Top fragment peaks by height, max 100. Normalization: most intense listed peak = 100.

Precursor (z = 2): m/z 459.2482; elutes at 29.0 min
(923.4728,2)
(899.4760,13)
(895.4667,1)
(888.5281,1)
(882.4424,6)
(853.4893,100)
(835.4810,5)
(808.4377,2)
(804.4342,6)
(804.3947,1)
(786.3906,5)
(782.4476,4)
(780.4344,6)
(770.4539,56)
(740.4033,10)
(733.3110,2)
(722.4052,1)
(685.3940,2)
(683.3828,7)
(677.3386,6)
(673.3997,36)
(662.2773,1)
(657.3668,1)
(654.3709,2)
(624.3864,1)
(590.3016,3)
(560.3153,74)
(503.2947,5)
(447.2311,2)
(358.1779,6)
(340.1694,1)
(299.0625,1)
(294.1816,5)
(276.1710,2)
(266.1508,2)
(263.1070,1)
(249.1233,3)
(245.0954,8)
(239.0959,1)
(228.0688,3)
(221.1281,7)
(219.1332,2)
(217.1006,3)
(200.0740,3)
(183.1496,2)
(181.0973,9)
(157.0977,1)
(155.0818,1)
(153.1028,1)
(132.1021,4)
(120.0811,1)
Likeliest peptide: M(ox)PLGGRASL, 0.99
Formula: C38H68N12O12S; Error: +2.0 ppm; Share of listed intensity explained: 50%; Source protein: IQ domain-containing protein E (IQCE, Q6IPM2); Location: 66-74; Taxon: Homo sapiens; Measured neutral mass: 916.482 Da; Residues whose order the peaks leave open: G5-A7
Explained peaks:
- 132.1021: y1+
- 181.0973: b2-CH4SO+
- 217.1006: a2+
- 219.1332: y2+
- 245.0954: b2+
- 294.1816: b3-CH4SO+
- 340.1694: b3-H2O+
- 358.1779: b3+
- 503.2947: y5+
- 560.3153: y6+
- 673.3997: y7+
- 770.4539: y8+
- 786.3906: b8+

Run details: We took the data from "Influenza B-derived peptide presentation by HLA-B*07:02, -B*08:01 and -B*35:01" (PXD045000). organism=Homo sapiens. No protease was added before measurement. Instrument used: Q Exactive.